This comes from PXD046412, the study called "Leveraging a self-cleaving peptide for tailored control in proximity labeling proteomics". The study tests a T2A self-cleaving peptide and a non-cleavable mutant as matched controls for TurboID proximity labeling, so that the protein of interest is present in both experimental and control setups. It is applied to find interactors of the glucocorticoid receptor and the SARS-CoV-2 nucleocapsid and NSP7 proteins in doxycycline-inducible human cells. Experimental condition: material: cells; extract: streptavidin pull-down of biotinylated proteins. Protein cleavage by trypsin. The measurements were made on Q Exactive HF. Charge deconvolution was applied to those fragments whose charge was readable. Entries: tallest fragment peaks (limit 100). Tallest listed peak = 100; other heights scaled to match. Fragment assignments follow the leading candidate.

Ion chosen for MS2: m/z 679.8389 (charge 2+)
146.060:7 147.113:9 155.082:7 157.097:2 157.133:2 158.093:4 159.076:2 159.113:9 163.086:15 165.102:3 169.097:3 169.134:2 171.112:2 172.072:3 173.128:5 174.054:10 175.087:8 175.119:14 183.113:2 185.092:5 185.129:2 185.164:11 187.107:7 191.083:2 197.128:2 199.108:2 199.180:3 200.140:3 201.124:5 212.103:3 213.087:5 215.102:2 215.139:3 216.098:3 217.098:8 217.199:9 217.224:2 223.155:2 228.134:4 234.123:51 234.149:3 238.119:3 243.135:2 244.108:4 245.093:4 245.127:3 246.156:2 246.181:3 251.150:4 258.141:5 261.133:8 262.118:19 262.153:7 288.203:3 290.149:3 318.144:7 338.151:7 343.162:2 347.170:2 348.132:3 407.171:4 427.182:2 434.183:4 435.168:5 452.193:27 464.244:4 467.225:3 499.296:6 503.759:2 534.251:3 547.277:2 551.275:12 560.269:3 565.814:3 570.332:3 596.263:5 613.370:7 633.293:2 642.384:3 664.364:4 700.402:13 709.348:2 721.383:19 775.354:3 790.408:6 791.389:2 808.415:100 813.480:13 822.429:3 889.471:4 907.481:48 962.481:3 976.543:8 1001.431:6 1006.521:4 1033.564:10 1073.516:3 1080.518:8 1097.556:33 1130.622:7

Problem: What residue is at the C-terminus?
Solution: The residue is arginine (R).

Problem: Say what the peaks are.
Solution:
158.093  y1-NH3
159.113  VS-CO internal
169.097  VS-H2O internal
171.112  GL internal
173.128  LS-CO internal
175.119  y1
183.113  LS-H2O internal
187.107  VS internal
201.124  LS internal
234.123  a2
244.108  b2-H2O
245.093  b2-NH3
262.118  b2
262.153  W(kyn)V-CO internal
290.149  W(kyn)V internal
338.151  FW(kyn) internal
434.183  b3-H2O
435.168  b3-NH3
452.193  b3
464.244  y4
534.251  y5-NH3
551.275  y5
664.364  y6
721.383  y7
790.408  y8-H2O
791.389  y8-NH3
889.471  y9-H2O
907.481  y9
1080.518  y10-NH3
1097.556  y10

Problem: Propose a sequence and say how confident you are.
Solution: NFW(kyn)VSGLSSTTR
Estimated probability: 0.90

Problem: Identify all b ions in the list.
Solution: b2 and b3.